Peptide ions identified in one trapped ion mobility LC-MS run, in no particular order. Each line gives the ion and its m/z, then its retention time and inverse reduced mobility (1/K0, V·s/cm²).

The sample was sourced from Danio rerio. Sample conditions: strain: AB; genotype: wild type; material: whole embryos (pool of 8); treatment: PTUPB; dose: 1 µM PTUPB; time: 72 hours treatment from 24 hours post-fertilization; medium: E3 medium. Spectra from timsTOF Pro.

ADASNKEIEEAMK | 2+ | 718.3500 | 25.4 min | 0.995
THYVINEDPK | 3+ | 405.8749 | 23.8 min | 0.733
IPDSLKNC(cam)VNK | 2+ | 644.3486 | 24.8 min | 0.942
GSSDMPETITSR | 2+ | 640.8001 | 27.2 min | 0.886
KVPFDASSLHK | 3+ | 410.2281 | 28.0 min | 0.725
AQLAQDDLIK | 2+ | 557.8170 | 32.1 min | 0.876
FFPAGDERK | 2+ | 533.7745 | 24.5 min | 0.864
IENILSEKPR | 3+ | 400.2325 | 29.9 min | 0.737
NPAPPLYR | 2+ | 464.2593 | 27.4 min | 0.805
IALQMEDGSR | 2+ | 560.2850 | 30.0 min | 0.834
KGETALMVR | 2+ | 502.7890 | 24.8 min | 0.814
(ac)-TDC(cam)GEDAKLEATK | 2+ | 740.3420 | 24.4 min | 0.992
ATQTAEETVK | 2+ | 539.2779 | 18.0 min | 0.813
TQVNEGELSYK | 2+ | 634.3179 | 26.6 min | 0.891
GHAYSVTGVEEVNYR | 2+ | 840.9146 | 62.5 min | 1.029
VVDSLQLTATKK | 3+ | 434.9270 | 28.9 min | 0.746
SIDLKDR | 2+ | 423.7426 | 21.5 min | 0.762
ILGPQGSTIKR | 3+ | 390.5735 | 24.6 min | 0.724
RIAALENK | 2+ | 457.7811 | 21.2 min | 0.769
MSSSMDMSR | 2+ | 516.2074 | 22.6 min | 0.800
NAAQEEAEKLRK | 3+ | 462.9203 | 22.1 min | 0.711
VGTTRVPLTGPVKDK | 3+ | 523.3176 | 26.9 min | 0.792
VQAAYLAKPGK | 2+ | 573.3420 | 24.2 min | 0.887
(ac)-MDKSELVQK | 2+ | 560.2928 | 27.2 min | 0.876
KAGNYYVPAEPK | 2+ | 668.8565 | 26.0 min | 0.918
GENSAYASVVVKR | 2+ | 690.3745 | 26.7 min | 0.981
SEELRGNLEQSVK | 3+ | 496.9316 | 26.2 min | 0.750
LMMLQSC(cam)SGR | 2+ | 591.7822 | 32.2 min | 0.842
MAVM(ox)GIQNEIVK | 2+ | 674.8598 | 55.7 min | 0.918
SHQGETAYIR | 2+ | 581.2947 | 21.0 min | 0.883
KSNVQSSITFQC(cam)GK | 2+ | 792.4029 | 26.8 min | 0.999
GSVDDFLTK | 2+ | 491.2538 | 34.8 min | 0.768
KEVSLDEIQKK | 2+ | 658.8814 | 24.4 min | 0.938
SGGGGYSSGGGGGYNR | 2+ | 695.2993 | 18.7 min | 0.902
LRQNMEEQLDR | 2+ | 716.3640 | 24.5 min | 0.988
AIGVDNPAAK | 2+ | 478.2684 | 24.3 min | 0.792
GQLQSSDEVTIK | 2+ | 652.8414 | 27.4 min | 0.945
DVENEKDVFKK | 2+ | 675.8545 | 23.3 min | 0.925
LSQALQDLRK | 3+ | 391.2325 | 27.4 min | 0.693
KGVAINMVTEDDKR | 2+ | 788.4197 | 27.6 min | 1.019
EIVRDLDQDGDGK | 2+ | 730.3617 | 24.8 min | 0.975
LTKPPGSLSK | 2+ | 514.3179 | 22.1 min | 0.831
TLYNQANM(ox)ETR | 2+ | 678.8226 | 44.0 min | 0.912
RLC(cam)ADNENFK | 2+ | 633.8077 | 22.5 min | 0.909
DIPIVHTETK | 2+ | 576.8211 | 29.5 min | 0.878